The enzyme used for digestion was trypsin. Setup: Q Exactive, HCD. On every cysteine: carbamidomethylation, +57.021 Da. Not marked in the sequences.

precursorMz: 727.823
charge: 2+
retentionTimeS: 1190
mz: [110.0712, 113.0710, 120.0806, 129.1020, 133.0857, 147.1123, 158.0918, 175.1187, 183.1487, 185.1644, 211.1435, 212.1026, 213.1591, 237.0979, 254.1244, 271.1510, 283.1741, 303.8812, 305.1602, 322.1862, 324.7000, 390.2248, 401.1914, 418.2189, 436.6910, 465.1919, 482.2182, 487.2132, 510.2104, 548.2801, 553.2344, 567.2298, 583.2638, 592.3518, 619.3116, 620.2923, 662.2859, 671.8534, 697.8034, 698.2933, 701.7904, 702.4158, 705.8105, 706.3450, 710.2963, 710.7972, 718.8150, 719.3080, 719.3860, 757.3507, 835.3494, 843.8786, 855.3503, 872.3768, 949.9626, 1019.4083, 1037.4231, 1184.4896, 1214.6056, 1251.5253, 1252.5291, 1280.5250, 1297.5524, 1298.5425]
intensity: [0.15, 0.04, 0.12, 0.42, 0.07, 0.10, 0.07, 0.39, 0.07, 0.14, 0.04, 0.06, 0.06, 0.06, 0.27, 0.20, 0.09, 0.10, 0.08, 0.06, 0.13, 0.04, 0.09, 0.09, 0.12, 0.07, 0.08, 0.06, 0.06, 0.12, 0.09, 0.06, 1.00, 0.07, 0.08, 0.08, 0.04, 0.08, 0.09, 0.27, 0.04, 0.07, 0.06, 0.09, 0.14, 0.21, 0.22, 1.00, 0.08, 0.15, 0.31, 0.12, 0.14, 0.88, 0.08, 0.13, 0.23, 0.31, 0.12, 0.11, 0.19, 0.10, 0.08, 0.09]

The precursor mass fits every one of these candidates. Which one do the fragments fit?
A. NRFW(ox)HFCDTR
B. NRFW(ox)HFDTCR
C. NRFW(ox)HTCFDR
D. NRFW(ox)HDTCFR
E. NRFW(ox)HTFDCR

NRFW(ox)HDTCFR (D). Matches among the b and y ions: 10 for A, 10 for B, 11 for C, 17 for D and 10 for E.

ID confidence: good
Peak assignments: p-NH3++ 719.31; y4 583.26; b6 872.38; y1 175.12; y8 1184.49; y6 835.35; y5 698.29; b2-NH3 254.12; y7 1037.42; p-H2O++ 718.82; b2 271.15; a9 1252.53; b5 757.35; immonium H 110.07; b6-NH3 855.35; y7-H2O 1019.41; b6++ 436.69; immonium F 120.08; b9 1280.53; b3 418.22; b3-NH3 401.19; y3 482.22; b4 620.29; y2-NH3 305.16; y1-NH3 158.09; y3-NH3 465.19; b7++ 487.21; y7-H2O++ 510.21; y2 322.19; b8++ 567.23; a3 390.22; y9-NH3++ 662.29